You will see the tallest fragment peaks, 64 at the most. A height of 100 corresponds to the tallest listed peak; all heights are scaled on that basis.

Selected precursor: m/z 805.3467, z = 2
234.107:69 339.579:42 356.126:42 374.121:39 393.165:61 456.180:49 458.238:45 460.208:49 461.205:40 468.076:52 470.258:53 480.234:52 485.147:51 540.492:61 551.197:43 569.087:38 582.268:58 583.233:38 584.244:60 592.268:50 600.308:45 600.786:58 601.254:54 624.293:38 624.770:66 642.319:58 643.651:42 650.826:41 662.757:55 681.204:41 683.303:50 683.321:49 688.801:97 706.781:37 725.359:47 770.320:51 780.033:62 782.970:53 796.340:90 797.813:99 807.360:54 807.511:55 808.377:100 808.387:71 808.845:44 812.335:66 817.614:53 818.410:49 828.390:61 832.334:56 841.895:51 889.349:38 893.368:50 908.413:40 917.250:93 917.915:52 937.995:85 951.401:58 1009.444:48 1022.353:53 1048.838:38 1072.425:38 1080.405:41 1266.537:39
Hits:
- EDVQETDTSQKDQS (90%)
Modifications: none
Chemical formula: C62H100N18O32
Theoretical neutral mass: 1608.6751 Da
Share of listed intensity explained: 19%
Backbone bonds with an ion: 5 of 13
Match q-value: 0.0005
Observed mass: 1608.679 Da
Order taken from the database: E1-D2, Q4-E5, D7-D12, Q13-S14
Fragment annotation:
ion	m/z
y2	234.11
y8	908.41
y9	1009.44
y11	1266.54
y12^2+	683.30
b5	601.25
b12^2+	688.80
y4-17	460.21
y11-18^2+	624.77
b5-18	583.23
precursor-18^2+	796.34

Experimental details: The sample was sourced from Mus musculus. Sample conditions: material: plasma; extract: endogenous peptide extract. No enzymatic digestion preceded the measurement of these peptides. Acquisition was done on timsTOF HT.